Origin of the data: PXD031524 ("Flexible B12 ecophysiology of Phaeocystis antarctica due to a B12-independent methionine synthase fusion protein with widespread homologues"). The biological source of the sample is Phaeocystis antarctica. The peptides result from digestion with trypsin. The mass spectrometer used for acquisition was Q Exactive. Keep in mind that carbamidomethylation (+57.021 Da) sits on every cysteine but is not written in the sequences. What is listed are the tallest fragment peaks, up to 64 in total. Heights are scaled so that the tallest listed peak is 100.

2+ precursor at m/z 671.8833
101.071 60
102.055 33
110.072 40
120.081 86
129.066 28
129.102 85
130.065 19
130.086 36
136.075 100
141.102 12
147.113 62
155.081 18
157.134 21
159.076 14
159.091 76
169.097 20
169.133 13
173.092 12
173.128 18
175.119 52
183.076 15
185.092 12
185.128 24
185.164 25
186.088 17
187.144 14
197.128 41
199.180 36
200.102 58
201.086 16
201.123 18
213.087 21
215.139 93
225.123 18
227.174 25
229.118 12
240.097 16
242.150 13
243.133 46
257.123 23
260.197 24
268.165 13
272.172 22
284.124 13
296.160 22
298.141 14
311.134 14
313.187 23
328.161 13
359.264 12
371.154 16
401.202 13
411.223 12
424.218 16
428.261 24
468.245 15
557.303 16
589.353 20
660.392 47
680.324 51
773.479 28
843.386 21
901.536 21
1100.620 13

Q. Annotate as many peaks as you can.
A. 147.113 = y(1) | 260.197 = y(2) | 359.264 = y(3) | 589.353 = y(5) | 660.392 = y(6) | 773.479 = y(7) | 901.536 = y(8) | 1100.620 = y(10) | 243.133 = b(2) | 129.102 = y(1)-H2O | 130.086 = y(1)-NH3 | 225.123 = b(2)-H2O | 296.160 = b(3)-H2O | 424.218 = b(4)-H2O | 102.055 = a(1) | 215.139 = a(2) | 313.187 = LAQ internal | 328.161 = AQQ internal | 401.202 = ATEV internal | 101.071 = imm(Q)

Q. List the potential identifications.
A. ELAQQIATEVLK 0.99

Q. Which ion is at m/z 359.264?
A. At m/z 359.264: y(3), corresponding to the last 3 residues (VLK), charge 1+.